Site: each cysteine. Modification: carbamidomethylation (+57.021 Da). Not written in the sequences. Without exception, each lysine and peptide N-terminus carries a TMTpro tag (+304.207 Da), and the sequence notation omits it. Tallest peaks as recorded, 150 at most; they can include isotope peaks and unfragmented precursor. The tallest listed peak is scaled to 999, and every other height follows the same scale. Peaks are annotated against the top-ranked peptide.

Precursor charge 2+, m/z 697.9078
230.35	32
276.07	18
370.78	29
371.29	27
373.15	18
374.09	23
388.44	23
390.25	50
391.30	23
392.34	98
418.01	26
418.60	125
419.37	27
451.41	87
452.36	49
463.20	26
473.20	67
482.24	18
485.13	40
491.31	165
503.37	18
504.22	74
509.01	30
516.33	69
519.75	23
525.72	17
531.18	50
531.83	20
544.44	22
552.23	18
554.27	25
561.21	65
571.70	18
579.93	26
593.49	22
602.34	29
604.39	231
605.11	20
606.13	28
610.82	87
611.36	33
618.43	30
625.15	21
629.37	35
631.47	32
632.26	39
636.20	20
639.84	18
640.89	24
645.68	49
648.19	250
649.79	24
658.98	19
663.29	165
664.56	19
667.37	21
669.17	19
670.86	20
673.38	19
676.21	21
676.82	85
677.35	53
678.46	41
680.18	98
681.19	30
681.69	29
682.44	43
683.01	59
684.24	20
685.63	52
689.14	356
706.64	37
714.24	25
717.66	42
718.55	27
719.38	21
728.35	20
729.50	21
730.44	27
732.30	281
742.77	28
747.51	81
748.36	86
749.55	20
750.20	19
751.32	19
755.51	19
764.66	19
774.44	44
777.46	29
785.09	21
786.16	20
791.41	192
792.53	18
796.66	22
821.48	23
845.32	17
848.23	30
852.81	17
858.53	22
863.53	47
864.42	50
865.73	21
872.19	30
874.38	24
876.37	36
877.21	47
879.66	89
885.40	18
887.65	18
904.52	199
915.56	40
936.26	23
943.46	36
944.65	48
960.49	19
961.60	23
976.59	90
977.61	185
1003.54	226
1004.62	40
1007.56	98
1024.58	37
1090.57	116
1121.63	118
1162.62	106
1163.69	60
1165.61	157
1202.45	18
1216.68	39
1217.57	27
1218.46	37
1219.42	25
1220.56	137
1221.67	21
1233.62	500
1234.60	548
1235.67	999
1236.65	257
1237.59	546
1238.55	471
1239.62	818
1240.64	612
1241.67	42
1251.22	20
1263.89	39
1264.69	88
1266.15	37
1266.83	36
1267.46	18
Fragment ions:
* 689.14 = precursor-H2O 2+
* 732.30 = b4
* 604.39 = b3
* 1003.54 = y8
* 904.52 = y7
* 791.41 = y6
* 491.31 = b2
* 663.29 = y5
* 1220.56 = b8
* 1121.63 = b7
* 1007.56 = b6
* 392.34 = b1
* 516.33 = y4
* 473.20 = b2-H2O
* 1004.62 = y8 13C
* 463.20 = a2
* 1221.67 = b8 13C
* 792.53 = y6 13C
Ranking:
* SVLQFQNVR (firm, 99%)
Mods: only the fixed ones
Precursor error: +0.6 ppm
Explained intensity: 21%
Backbone bonds with an ion: 8 of 8
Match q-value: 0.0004

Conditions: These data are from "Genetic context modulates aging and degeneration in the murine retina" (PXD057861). Organism of origin: Mus musculus. Peptides were generated by digestion with trypsin. Tandem mass spectra were obtained on Orbitrap Eclipse by means of CID fragmentation. Fragment m/z values are accurate only to about 0.5.